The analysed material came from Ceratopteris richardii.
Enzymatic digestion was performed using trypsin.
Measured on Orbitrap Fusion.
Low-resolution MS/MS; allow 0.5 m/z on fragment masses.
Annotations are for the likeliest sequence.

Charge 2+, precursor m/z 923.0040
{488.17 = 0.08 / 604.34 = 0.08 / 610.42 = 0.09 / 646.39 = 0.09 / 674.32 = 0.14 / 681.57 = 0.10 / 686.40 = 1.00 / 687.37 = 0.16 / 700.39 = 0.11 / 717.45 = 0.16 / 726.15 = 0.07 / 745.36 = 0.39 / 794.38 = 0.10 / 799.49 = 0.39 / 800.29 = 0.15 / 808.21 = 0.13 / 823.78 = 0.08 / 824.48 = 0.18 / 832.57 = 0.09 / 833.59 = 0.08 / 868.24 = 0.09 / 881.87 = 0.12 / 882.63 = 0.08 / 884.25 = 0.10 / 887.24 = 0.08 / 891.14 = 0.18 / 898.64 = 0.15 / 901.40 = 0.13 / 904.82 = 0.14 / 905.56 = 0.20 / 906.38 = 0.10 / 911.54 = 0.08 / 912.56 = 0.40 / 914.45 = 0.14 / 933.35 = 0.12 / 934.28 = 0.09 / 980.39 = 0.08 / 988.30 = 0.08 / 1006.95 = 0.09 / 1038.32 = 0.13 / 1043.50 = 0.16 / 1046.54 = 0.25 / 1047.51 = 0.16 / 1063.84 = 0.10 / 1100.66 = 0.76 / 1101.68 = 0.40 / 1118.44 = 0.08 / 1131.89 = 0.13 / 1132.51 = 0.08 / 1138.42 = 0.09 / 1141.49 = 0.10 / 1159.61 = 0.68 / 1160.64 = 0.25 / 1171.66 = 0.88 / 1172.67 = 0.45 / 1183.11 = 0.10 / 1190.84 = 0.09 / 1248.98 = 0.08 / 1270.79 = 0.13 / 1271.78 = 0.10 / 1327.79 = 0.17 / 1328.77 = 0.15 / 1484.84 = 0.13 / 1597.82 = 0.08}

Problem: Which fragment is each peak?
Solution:
686.40  y6
799.49  y7 +I
912.56  y8 +L
1043.50  y9 +M
1100.66  y10 +G
1171.66  y11 +A
1270.79  y12 +V
1327.79  y13 +G
794.38  y15 2+ +M[Oxidation]L
674.32  b6
745.36  b7 +A
933.35  b9 +GM
1046.54  b10 +L
1159.61  b11 +I
1484.84  b14 +PDL
1597.82  b15 +L
1141.49  b11-H2O
646.39  a6
717.45  a7
687.37  y6 M+1
934.28  b9 M+1
1047.51  b10 M+1
1101.68  y10 M+1
1160.64  b11 M+1
1172.67  y11 M+1
1271.78  y12 M+1
1328.77  y13 M+1

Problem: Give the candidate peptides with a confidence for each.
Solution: WAM[Oxidation]LGVAGMLIPDLLTK, 99%

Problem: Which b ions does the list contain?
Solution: b6, b7, b9, b10, b11, b14 and b15.